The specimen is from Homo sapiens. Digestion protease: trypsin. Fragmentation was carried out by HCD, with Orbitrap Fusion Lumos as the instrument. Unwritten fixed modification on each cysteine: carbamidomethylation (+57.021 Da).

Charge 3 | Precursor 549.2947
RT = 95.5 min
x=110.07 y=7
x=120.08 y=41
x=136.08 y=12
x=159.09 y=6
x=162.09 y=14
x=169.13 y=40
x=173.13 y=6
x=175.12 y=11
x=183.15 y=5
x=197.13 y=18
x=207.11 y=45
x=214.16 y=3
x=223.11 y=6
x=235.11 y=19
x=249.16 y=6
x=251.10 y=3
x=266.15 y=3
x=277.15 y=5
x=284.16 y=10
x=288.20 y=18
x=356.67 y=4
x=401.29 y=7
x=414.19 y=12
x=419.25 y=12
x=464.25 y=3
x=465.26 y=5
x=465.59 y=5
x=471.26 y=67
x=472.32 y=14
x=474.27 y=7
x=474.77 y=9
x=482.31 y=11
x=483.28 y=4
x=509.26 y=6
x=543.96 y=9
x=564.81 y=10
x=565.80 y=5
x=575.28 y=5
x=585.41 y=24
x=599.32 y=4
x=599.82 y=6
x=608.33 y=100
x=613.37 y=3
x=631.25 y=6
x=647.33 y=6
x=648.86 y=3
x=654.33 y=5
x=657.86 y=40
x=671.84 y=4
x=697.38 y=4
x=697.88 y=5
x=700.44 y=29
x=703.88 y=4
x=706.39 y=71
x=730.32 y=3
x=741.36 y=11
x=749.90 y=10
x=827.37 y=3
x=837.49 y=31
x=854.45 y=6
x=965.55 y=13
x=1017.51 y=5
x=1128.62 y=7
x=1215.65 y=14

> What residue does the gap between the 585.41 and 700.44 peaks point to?
The gap amounts to 115.03; the matching residue is aspartate (D) at residue mass 115.03.

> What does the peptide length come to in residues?
14 amino acid residues.

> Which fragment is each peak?
175.12 = y_1 +R, 288.20 = y_2 +L, 401.29 = y_3 +L, 472.32 = y_4 +A, 585.41 = y_5 +L, 700.44 = y_6 +D, 837.49 = y_7 +H, 419.25 = y_7 2+, 965.55 = y_8 +Q, 483.28 = y_8 2+, 1128.62 = y_9 +Y, 564.81 = y_9 2+, 1215.65 = y_10 +S, 608.33 = y_10 2+, 657.86 = y_11 2+ +V, 706.39 = y_12 2+ +P, 471.26 = y_12 3+, 749.90 = y_13 2+ +S, 235.11 = b_2 +FS, 474.27 = y_8-H2O 2+, 474.77 = y_8-NH3 2+, 599.32 = y_10-H2O 2+, 599.82 = y_10-NH3 2+, 648.86 = y_11-H2O 2+, 697.38 = y_12-H2O 2+, 697.88 = y_12-NH3 2+, 207.11 = a_2, 169.13 = PV-CO internal, 197.13 = PV internal, 223.11 = SY-CO internal, 251.10 = SY internal, 266.15 = SPV-H2O internal, 284.16 = SPV internal, 575.28 = PVSYQ internal, 110.07 = immonium H, 120.08 = immonium F, 136.08 = immonium Y

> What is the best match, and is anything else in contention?
FSPVSYQHDLALLR, 99%